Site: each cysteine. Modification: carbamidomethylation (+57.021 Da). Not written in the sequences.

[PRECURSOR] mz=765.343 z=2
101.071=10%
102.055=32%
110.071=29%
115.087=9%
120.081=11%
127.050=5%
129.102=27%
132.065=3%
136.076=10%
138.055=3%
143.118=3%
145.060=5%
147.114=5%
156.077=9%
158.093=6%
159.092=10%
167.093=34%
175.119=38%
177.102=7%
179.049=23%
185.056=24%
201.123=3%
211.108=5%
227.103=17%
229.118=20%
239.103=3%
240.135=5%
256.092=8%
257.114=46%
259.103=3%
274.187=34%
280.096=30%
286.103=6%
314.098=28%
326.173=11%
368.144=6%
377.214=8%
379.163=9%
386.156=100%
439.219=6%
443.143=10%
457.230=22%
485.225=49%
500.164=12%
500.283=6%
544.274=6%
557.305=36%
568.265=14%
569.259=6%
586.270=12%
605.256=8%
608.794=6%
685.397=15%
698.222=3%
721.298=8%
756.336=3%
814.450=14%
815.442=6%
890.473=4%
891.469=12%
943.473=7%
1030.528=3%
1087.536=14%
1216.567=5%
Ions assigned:
y1	175.119
y2	274.187
y4	500.283
y5	557.305
y6	685.397
y7	814.450
y8	943.473
y9	1030.528
y10	1087.536
y10(2+)	544.274
y11	1216.567
y11(2+)	608.794
b2	185.056
b3	314.098
b4	443.143
b5	500.164
y1-NH3	158.093
b7-H2O	698.222
a3	286.103
prec-H2O(2+)	756.336
internal PEV	326.173
E immonium	102.055
Top hit: SN[Ammonia-loss]EEGSEEKGPEVR
Estimated probability: 0.75
Alternatives: none found

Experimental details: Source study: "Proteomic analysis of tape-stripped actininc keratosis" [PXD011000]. Taxonomy: Homo sapiens. Tape-stripped stratum corneum; RapiGest extraction with sonication and heating, TCEP reduction, iodoacetamide alkylation, trypsin digestion, Oasis HLB desalting; label-free LC-MS/MS on Q Exactive. Experimental condition: material: skin stratum corneum (tape strip); clinical group: actinic keratosis lesion. Proteins were digested with trypsin. Instrument used: Q Exactive. Fragmentation used: HCD.